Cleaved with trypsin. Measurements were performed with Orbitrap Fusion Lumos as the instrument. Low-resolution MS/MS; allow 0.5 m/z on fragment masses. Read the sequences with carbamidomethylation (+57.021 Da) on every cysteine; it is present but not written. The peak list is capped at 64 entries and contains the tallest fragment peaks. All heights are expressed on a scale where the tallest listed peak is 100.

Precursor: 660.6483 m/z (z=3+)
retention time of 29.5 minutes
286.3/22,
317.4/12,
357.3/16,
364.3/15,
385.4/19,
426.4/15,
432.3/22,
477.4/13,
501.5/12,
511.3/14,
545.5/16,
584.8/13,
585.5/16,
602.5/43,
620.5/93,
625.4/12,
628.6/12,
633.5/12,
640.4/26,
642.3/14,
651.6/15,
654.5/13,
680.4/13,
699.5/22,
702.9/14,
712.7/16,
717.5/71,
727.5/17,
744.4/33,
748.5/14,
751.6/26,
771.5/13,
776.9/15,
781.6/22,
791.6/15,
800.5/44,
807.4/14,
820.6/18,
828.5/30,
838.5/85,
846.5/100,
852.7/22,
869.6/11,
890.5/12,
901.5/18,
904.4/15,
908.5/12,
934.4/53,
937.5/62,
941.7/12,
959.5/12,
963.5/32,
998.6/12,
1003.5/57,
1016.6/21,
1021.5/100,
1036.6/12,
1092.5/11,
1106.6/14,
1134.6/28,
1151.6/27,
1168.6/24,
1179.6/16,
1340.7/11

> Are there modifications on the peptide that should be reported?
None.

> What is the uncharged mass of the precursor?
1978.923 Da, calculated as (m/z − 1.00728) × 3.

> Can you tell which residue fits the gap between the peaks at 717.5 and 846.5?
The observed gap, 129.0, agrees with the residue mass of glutamate (E), 129.0.

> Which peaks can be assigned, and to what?
y4	432.3
y5	545.5
y6	602.5
y7	717.5
y8	846.5
y9	959.5
y16^2	852.7
b5	633.5
b6	748.5
b9	1021.5
b9^2	511.3
b10	1134.6
y8-H2O	828.5
b9-H2O	1003.5
y3 or b5^2	317.4
y17^2 or b8	934.4

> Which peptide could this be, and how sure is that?
IYAREDADSIEDGLDAAR [firm, 99%]

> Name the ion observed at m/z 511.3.
m/z 511.3 is identified as b9^2, representing the first 9 residues (IYAREDADS), charge 2+.